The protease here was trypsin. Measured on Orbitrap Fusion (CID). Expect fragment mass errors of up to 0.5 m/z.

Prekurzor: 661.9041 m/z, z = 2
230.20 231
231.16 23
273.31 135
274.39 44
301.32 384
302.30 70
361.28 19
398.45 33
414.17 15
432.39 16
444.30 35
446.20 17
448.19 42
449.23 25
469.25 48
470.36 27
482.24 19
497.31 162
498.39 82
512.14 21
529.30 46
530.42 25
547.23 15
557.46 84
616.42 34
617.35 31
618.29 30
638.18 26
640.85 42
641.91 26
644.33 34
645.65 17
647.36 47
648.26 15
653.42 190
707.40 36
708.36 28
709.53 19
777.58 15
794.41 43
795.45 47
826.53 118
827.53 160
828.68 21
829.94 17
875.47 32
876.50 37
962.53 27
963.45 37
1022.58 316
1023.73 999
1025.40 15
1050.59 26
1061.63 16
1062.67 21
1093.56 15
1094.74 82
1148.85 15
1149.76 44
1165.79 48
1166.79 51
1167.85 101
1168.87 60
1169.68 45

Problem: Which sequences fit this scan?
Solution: [TMT6plex]-APVPLSPAVSR, probability 0.99

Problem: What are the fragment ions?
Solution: [(273.31, "a1"), (301.32, "b1"), (361.28, "y3"), (469.25, "a3"), (497.31, "b3"), (529.30, "y5"), (616.42, "y6"), (707.40, "b5"), (794.41, "b6"), (826.53, "y8"), (962.53, "b8"), (1022.58, "y10"), (1061.63, "b9")]